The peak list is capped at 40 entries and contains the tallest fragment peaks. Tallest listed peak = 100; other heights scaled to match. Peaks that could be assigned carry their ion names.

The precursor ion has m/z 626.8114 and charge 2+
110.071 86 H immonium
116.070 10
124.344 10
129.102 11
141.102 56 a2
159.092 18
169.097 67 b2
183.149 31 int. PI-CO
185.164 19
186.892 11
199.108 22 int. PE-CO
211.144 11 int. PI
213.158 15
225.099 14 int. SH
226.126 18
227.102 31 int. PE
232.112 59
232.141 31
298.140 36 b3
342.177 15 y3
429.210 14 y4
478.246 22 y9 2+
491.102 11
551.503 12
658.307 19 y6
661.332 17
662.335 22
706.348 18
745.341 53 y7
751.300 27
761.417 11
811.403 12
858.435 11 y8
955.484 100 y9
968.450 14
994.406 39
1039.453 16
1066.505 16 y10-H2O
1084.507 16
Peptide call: APEPISTQSHSV
Estimated probability: 0.99
Modified residues: none; Precursor error: -1.0 ppm; Explained intensity: 59%; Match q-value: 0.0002; Protein match: Mannan-binding lectin serine protease 1 (MASP1, P48740); Protein positions: 264-275; Organism: Homo sapiens; Measured neutral mass: 1251.608 Da; Residues the ladder does not order: A1-P2, T7-Q8, H10-V12

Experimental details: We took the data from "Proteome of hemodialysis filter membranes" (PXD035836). Sample source (organism): Homo sapiens. Proteins adsorbed to used hemodialysis filter membranes from end-stage renal disease patients were eluted with a chaotropic buffer and characterised by shotgun proteomics to define a core membrane-bound proteome. The design covers inter-patient variability (one dialyzer per patient, helixone versus standard polysulfone membranes) and intra-patient stability (four dialyzers of one patient over 10 days). The sample: material: hemodialysis membrane eluate; clinical group: end stage renal disease; treatment: hemodialysis; extract: chaotropic buffer elution; time: day 9; method: Orbitrap Exploris 480 with FAIMS. For digestion, trypsin was used. Frag. method: HCD.